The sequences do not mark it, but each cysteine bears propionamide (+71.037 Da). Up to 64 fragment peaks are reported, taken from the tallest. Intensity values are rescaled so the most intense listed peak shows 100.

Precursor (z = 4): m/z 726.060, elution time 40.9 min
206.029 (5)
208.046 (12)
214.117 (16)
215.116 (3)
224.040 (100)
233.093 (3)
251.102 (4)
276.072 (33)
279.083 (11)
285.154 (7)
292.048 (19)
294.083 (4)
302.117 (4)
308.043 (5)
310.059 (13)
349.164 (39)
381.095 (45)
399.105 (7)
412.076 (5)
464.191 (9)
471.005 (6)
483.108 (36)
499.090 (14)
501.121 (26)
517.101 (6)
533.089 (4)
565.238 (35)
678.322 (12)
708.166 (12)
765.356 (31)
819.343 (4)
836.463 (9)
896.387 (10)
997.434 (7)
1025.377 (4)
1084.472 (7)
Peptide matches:
1. NVACKN[Deamidated]GQTNCYQSYSTMSITDCR | 65%
2. NVACKNGQTN[Deamidated]CYQSYSTMSITDCR | 15%
Neutral mass: 2900.211 Da
Annotated peaks (top candidate):
m/z 214.12: b2+
m/z 285.15: b3+
m/z 349.16: y2+
m/z 464.19: y3+
m/z 565.24: y4+
m/z 678.32: y5+
m/z 765.36: y6+
m/z 819.34: b14-NH3++
m/z 896.39: y7+
m/z 997.43: y8+
m/z 1084.47: y9+

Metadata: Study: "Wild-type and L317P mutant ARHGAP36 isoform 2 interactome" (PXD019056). The origin of the sample is Mus musculus. Sample details: strain: NIH-3T3; material: fibroblast cells; treatment: retroviral transduction of ARHGAP36-LAP; time: 24 hours after transduction; medium: DMEM with 10% calf serum; extract: LAP tandem affinity purification (anti-GFP and S-protein beads), on-bead digest. enzyme=trypsin.